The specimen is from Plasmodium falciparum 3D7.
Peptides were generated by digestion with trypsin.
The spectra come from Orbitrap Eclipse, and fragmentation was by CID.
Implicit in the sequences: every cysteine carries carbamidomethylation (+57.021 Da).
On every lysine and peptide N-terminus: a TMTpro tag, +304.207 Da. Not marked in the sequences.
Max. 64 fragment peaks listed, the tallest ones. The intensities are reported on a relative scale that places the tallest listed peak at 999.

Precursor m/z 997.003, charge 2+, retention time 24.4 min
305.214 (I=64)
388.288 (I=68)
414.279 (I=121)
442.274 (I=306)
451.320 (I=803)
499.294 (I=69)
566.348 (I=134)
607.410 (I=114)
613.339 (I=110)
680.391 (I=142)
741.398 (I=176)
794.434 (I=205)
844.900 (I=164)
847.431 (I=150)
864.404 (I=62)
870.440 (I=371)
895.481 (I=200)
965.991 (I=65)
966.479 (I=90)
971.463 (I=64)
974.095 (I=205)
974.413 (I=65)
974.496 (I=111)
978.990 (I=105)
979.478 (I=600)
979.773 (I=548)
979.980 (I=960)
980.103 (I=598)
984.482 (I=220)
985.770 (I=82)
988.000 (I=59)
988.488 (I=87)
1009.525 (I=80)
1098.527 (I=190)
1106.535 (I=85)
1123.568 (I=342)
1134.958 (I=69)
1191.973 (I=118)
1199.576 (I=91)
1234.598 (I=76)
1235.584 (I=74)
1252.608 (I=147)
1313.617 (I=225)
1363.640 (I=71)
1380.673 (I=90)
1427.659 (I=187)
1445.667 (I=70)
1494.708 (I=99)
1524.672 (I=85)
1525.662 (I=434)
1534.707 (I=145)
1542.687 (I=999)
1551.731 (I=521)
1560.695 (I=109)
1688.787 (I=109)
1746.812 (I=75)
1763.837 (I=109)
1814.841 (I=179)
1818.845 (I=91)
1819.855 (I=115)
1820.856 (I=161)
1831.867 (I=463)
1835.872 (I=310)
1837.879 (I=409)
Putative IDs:
1. HGNQENNTNNDK, very high
Modified residues: only the fixed ones
Elemental formula: C68[13C]14H131N23[15N]4O30
Calculated monoisotopic mass: 1991.9906 Da
Bond coverage: 11 of 11
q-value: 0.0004
Source protein: Uncharacterized protein (PF3D7_1105300, Q8IIU9)
Species: Plasmodium falciparum
Order taken from the database: none
Peak assignments: b11 1542.687 | y1 451.320 | y11 1551.731 | b11-NH3 1525.662 | b5 870.440 | y7 1123.568 | b1 442.274 | b9 1313.617 | b6 984.482 | y4 794.434 | y5 895.481 | b7 1098.527 | b10 1427.659 | b4 741.398 | y8 1252.608 | y11-NH3 1534.707 | y3 680.391 | y2 566.348 | a1 414.279 | b3 613.339 | y10 1494.708 | b8 1199.576 | y9 1380.673 | b6-H2O 966.479 | prec-NH3++ 988.488 | b11-H2O 1524.672 | y7-NH3 1106.535 | y6 1009.525 | y8-H2O 1234.598 | y8-NH3 1235.584 | y9-NH3 1363.640 | b2 499.294 | intact tag 305.214 | prec-H2O++ 988.000